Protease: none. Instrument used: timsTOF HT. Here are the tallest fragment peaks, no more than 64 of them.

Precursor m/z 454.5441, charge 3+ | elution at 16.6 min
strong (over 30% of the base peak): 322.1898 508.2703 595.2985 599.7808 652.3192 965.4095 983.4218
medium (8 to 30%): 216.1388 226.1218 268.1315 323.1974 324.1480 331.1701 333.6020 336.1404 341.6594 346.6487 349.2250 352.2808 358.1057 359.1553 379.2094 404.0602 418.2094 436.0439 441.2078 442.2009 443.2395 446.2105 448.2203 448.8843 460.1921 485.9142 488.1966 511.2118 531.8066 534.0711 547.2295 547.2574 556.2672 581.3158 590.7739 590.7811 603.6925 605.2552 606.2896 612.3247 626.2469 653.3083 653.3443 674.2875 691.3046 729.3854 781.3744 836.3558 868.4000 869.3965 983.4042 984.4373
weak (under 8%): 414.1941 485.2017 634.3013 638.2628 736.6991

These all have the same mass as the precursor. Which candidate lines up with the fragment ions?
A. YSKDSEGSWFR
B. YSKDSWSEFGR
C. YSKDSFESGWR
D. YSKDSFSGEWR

A fits best.

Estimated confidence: very strong, 99%
Peak identities: y2 at 322.1898, b6-H2O²⁺ at 346.6487, y3 at 508.2703, y9-H2O²⁺ at 547.2574, y9²⁺ at 556.2672, y10-H2O²⁺ at 590.7739, y4 at 595.2985, y10²⁺ at 599.7808, y5-H2O at 634.3013, y5 at 652.3192, y6 at 781.3744, b8-H2O at 836.3558, y7 at 868.4000, y8-H2O at 965.4095, y8 at 983.4218